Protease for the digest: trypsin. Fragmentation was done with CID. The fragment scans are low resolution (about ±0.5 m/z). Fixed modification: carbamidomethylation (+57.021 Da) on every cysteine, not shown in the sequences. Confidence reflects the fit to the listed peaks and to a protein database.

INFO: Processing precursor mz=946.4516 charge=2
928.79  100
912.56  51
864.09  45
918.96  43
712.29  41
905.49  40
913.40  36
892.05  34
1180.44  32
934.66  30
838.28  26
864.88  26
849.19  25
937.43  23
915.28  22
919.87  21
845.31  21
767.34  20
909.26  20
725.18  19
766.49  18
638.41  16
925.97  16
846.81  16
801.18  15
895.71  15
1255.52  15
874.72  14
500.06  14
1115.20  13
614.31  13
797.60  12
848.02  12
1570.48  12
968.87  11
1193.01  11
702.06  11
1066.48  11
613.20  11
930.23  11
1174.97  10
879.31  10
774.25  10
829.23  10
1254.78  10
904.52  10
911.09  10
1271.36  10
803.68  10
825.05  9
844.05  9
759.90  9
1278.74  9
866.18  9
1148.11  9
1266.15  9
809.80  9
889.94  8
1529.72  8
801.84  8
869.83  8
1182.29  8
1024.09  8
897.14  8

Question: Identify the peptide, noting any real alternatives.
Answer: [+42.0106]-ASLADLVNLDLSDCTDK 99%

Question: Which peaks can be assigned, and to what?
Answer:
  712.29 b7
  1180.44 y10
  838.28 y7
  937.43 prec-H2O^2
  725.18 y6
  500.06 b5
  1066.48 y9
  613.20 b6
  889.94 y16^2
  1529.72 b14

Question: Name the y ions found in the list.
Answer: y6, y7, y9, y10 and y16.

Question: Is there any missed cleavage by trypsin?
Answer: Missed cleavages: none.

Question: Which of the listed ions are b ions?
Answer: b5, b6, b7 and b14.

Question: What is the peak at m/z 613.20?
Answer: The signal at m/z 613.20 corresponds to b6, namely the first 6 residues (ASLADL), charge 1+.